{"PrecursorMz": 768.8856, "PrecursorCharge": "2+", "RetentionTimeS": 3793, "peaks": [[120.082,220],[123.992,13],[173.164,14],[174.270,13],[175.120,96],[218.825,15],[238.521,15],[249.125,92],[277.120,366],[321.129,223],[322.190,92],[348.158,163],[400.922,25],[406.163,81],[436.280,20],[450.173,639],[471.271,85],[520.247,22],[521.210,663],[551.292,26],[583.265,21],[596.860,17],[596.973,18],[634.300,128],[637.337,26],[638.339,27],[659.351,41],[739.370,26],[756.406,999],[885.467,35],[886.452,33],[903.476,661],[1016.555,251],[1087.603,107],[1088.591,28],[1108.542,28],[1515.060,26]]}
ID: (ac)-MFEAIFPSTPQAR
Match probability: 99%
Mods: acetylation on the N-terminus | Molecular formula: C70H105N17O20S | Calculated mass: 1535.7443 Da | Precursor mass error: +8.1 ppm | Share of listed intensity explained: 90% | Protein: Coiled-coil domain-containing protein 27 (CCDC27, Q2M243) | Location: 1-13 | Taxon: Homo sapiens | Neutral mass: 1535.757 Da
Ions assigned:
mz,ion
120.08,F immonium
175.12,y(1)
249.13,int(FE-CO)
277.12,int(FE)
321.13,b(2)
348.16,int(FEA)
450.17,b(3)
471.27,y(4)
521.21,b(4)
634.30,b(5)
659.35,y(6)
756.41,y(7)
885.47,y(8)-H2O
886.45,y(8)-NH3
903.48,y(8)
1016.56,y(9)
1087.60,y(10)

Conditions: The biological material was derived from Homo sapiens. Digestion of the proteins employed trypsin. Method used for fragmentation: HCD.